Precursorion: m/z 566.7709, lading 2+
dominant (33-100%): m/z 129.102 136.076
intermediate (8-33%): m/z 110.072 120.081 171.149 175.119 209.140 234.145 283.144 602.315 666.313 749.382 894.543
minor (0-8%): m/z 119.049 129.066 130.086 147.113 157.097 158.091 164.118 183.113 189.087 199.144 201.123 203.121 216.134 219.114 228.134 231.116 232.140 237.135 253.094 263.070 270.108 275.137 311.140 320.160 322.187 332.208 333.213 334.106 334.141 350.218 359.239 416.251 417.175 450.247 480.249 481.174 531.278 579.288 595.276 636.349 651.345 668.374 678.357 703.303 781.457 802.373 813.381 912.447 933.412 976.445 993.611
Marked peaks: y1 +K at 147.113; y2 +S at 234.145; y3 +V at 333.213; y4 +M[Oxidation] at 480.249; y5 +D at 595.276; y6 +A at 666.313; y7 +F at 813.381; y8 +Y at 976.445; b2 +GV at 157.097; b3 +Y at 320.160; y1-NH3 at 130.086; y2-H2O at 216.134; y4-CH4SO at 416.251; y5-CH4SO at 531.278; y6-CH4SO at 602.315; y7-CH4SO at 749.382; y8-CH4SO at 912.447; a2 at 129.102; int(FA) at 219.114; int(DM[Oxidation]) at 263.070; int(YF-CO) at 283.144; int(YF) at 311.140; int(ADM[Oxidation]) at 334.106; int(FAD) at 334.141; int(FADM[Oxidation]) at 481.174; immonium F at 120.081; immonium Y at 136.076
ID: GVYFADM[Oxidation]VSK (0.99)
Theoretical neutral mass: 1131.5270 Da; Cleavages seen: 8 of 9; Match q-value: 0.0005; Measured neutral mass: 1131.527 Da; Order not shown by the fragments: G1-V2

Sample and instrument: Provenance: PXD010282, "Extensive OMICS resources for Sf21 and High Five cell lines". The study covers Spodoptera frugiperda and Trichoplusia ni. Conditions of this sample: strain: Sf21; material: cells; extract: tryptic peptides, high pH reversed-phase prefractionated; method: MaxQuant Andromeda peak list, HCD FTMS. Enzyme: trypsin. Fragments with a clear isotope pattern were recalculated as singly charged ions.